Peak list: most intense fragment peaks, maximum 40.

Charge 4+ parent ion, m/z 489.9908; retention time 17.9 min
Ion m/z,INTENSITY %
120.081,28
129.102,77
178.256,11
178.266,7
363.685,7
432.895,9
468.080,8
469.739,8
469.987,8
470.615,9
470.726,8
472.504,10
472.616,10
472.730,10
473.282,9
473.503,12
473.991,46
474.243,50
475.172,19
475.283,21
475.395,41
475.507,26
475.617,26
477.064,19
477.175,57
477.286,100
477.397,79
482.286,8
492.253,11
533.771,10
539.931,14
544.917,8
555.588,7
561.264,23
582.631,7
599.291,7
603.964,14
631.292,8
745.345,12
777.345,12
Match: FKKYEMM[+15.9949]KEHERRE
Assignment confidence: low, 50%
Next best: FKKYEM[+15.9949]MKEHERRE [low, 40%]
Protein match: Nucleobindin-2 (NUCB2, P80303)
Residues: 177-190
Precursor neutral mass: 1955.934 Da
Fragment assignments (best match):
  363.685 y5++
  492.253 y7++
  631.292 y9++
  777.345 y11++
  561.264 y12+++
  603.964 b13+++
  599.291 y9-CH4SO++
  745.345 y11-CH4SO++
  473.991 precursor-CH4SO++++
  120.081 imm F
  474.243 precursor-CH4SO++++ iso1

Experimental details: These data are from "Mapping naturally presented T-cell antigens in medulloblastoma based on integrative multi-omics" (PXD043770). The sample was sourced from Homo sapiens. Sample details: material: brain tumor tissue; clinical group: medulloblastoma; extract: HLA class II immunoprecipitation (Tü39 and L243). The samples were not digested with a protease. Instrument = Orbitrap Fusion Lumos; fragmentation = HCD.